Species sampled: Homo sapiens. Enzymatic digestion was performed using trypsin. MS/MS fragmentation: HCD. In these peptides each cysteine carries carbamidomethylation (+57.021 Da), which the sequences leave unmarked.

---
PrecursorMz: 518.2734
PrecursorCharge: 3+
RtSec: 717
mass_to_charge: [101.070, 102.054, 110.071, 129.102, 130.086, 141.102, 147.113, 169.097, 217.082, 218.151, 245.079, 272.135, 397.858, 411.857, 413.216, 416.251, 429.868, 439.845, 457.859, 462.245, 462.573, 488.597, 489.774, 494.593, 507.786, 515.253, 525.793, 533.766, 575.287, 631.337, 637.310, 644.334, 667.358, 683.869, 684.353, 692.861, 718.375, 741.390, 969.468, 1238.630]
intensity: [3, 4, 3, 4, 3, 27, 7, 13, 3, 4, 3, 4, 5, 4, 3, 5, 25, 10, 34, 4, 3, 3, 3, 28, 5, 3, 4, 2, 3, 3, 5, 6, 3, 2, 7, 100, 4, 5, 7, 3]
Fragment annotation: 692.86: y14²⁺ | 494.59: y15³⁺ | 141.10: a2 | 169.10: b2 | 147.11: y1 | 684.35: y14-NH3²⁺ | 644.33: y13²⁺ | 416.25: y4 | 741.39: y15²⁺ | 718.38: y8 | 129.10: y1-H2O | 218.15: y2 | 462.25: y14³⁺ | 101.07: imm. Q | 130.09: y1-NH3 | 631.34: y7 | 533.77: b11²⁺
Rank 1: APPSRTPQSGSAPTAK
How sure: 0.99
Alternative assignments: n/a
Calculated monoisotopic mass: 1551.8005 Da | Intensity explained: 62% | Bond coverage: 9 of 15 | Protein: Coiled-coil and C2 domain-containing protein 1A (CC2D1A, Q6P1N0) | Measured neutral mass: 1551.798 Da | Residues the ladder does not order: S4-Q8, G10-S11, P13-T14